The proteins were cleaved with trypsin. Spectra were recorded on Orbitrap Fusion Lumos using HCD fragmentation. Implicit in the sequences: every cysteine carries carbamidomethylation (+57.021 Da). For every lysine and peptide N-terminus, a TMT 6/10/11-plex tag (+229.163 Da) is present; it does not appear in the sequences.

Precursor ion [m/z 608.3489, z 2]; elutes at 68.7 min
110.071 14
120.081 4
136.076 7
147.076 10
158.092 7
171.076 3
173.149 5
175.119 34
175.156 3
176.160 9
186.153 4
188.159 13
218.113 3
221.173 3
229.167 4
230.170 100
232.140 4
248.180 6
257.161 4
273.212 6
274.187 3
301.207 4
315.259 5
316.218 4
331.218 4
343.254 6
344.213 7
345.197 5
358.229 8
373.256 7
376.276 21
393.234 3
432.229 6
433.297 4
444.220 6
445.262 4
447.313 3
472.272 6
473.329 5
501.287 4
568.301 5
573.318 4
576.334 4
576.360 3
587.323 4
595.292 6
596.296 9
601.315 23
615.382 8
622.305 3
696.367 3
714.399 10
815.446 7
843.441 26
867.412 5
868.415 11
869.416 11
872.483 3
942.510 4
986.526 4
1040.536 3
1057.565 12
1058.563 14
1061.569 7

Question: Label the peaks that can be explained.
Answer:
y1	175.119
y2	274.187
y3	373.256
y5	615.382
y7	872.483
b1	344.213
b2	472.272
b3	601.315
b4	714.399
b5	843.441
b6	942.510
y1-NH3	158.092
y2-NH3	257.161
a1	316.218
a3	573.318
a5	815.446
intact tag	230.170

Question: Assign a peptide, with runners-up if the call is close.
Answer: NQELEVVR, near certain, 99%

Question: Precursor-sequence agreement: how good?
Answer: The calculated value is m/z 608.3484, and the resulting error is +0.9 ppm.

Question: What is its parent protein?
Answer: Dynactin subunit 1 (DCTN1, A0A287B8J2), residues 399 to 406 (shared; other genes: 3).

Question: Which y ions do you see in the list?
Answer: y1, y2, y3, y5 and y7.